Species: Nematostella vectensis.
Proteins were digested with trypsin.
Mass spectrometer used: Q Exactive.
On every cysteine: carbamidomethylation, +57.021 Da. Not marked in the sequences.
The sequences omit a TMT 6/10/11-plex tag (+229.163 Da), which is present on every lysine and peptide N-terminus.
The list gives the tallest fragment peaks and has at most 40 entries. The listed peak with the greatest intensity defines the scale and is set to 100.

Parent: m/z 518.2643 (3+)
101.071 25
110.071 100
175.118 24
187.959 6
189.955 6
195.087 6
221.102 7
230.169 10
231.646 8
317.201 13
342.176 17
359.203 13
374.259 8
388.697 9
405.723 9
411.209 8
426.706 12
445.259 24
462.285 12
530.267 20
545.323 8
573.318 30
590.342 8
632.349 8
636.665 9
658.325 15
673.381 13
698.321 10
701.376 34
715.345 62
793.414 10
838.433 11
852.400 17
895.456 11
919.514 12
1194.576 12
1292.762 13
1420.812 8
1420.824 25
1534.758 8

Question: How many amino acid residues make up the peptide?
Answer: 12 residues.

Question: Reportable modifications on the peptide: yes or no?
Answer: No modifications to list.

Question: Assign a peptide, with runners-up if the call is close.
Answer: SQQQHGQGNPSR
ID confidence: 0.99
Also possible: none found

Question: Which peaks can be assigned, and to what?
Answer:
imm. H	110.071
y7	715.345
b4	701.376
b3	573.318
imm. Q	101.071
y1	175.118
b2	445.259
y5	530.267
y3-NH3	342.176
y8	852.400
y6	658.325
a4	673.381
b1	317.201
y3	359.203
b9	1194.576
y8^2	426.706
b6	895.456
b5	838.433
y7-NH3	698.321
whole tag	230.169
b5-NH3^2	411.209
a3	545.323
int. HG	195.087

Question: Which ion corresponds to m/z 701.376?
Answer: The signal at m/z 701.376 corresponds to b4, namely the first 4 residues (SQQQ), charge 1+.